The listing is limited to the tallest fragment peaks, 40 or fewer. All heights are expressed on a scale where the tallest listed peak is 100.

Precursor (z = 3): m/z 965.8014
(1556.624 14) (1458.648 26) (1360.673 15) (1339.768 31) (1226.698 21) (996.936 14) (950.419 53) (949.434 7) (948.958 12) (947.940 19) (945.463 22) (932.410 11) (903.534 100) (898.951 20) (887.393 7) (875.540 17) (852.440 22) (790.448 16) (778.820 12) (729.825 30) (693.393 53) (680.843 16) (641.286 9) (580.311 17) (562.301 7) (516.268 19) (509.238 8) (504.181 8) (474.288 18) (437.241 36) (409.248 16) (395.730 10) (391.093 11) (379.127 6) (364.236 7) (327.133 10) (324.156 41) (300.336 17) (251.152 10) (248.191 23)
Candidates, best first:
1. HLLTDLPLPPELPGGDLS(+79.97)PPDS(+79.97)PEPK(+4.03) 90%
PTMs: phosphorylation on S18, phosphorylation on S22 and a SILAC label on K26
Formula: C124H193[2H]4N29O46P2
Explained intensity: 75%
Cleavages seen: 11 of 25
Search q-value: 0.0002
Organism: Homo sapiens
Stretches of unproven order: H1-L2, T4-D5, P9-L12, P13-S18, P19-D21, P23-E24, P25-K26
What each peak is: y2 at 248.19, b2 at 251.15, int(PPE) at 324.16, int(PGGD) at 327.13, b3 at 364.24, b7^2 at 395.73, int(LPPE) at 437.24, y4 at 474.29, b5-H2O at 562.30, b5 at 580.31, y5 at 641.29, b6 at 693.39, y14-H3PO4^2 at 729.83, y14^2 at 778.82, b7 at 790.45, y8-H3PO4 at 852.44, a8 at 875.54, b8 at 903.53, y8-H2O at 932.41, y18-H3PO4^2 at 947.94, y8 at 950.42, y18^2 at 996.94, b12 at 1339.77, y14-H3PO4 at 1458.65, y14 at 1556.62

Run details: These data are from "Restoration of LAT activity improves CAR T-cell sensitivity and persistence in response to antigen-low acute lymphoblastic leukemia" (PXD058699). Material from Homo sapiens was analysed. Experimental condition: strain: Jurkat (CD22BBz CAR clone) co-incubated with NALM6; material: cells; time: 15 min co-incubation; extract: phosphopeptides (TiO2 and Fe-NTA enrichment); fraction: high pH fraction 11. Protease: trypsin. For these measurements the instrument was Q Exactive HF-X and fragmentation was done by HCD.